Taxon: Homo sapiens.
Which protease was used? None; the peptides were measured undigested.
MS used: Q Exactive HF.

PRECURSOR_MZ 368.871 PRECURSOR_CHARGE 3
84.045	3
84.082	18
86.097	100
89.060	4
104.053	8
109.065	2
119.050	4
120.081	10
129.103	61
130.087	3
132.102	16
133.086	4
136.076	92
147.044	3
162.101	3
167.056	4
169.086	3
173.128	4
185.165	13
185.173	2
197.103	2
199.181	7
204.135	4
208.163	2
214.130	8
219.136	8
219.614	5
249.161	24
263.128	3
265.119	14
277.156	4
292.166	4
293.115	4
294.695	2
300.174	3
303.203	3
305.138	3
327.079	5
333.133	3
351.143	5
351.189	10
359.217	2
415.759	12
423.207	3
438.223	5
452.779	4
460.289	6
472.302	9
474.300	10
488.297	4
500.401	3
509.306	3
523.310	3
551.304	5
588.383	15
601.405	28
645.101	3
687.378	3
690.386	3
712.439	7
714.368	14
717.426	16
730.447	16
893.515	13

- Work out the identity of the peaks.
  132.102,y1
214.130,b2
351.189,b3
438.223,b4
219.614,b4^2
551.304,b5
714.368,b6
197.103,b2-NH3
523.310,a5
423.207,internal YKM
84.082,Imm-K-NH3
86.097,Imm-L/I
104.053,Imm-M
136.076,Imm-Y

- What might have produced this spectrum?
  GRHSLYKML
Probability correct: 99%
Also possible: none found

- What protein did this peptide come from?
  Eukaryotic translation initiation factor 3 subunit L (EIF3L, Q9Y262), residues 261 to 269.

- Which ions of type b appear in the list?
  b2, b3, b4, b5 and b6.